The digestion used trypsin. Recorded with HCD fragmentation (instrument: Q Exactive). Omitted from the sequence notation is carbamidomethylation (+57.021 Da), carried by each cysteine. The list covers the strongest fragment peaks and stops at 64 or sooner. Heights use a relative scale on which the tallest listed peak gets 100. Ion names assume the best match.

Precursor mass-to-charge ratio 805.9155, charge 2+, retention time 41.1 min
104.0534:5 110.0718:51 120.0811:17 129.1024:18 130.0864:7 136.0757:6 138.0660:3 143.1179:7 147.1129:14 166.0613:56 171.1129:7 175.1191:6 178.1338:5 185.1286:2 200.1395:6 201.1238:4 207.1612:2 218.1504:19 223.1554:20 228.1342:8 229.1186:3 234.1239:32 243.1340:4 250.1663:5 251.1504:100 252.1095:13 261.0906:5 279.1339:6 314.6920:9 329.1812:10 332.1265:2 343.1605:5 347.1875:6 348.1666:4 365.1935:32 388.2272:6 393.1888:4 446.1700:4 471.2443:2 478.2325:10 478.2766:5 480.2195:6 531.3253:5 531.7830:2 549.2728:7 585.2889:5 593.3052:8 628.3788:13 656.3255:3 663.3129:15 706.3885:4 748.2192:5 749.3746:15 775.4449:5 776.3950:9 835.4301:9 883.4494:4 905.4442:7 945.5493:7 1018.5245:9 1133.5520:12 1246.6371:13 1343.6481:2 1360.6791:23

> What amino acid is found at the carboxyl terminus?
That is lysine (K).

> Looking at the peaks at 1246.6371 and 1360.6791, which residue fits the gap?
The gap equals 114.0420 and corresponds to asparagine (N), which has a residue mass of 114.0429.

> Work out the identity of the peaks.
147.1129: y1 +K; 218.1504: y2 +A; 478.2325: y4 +ME; 549.2728: y5 +A; 663.3129: y6 +N; 776.3950: y7 +I; 905.4442: y8 +E; 1018.5245: y9 +L; 1133.5520: y10 +D; 1246.6371: y11 +L; 1360.6791: y12 +N; 749.3746: y13++ +H; 251.1504: b2 +IH; 365.1935: b3 +N; 478.2766: b4 +L; 593.3052: b5 +D; 706.3885: b6 +L; 835.4301: b7 +E; 531.7830: b9++ +IN; 129.1024: y1-H2O; 130.0864: y1-NH3; 200.1395: y2-H2O; 201.1238: y2-NH3; 329.1812: y3-H2O; 1343.6481: y12-NH3; 348.1666: b3-NH3; 223.1554: a2; 228.1342: internal NL; 229.1186: internal LD; 243.1340: internal LE; 252.1095: internal HN; 261.0906: internal ME; 332.1265: internal AME; 343.1605: internal NLD; 446.1700: internal NAME; 471.2443: internal LDLE; 480.2195: internal HNLD; 104.0534: immonium M; 110.0718: immonium H

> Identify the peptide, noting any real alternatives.
IHNLDLEINAMEAK (prob. 0.99)

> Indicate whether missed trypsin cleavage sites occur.
Missed cleavages: none.

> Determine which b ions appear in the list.
b2, b3, b4, b5, b6, b7 and b9.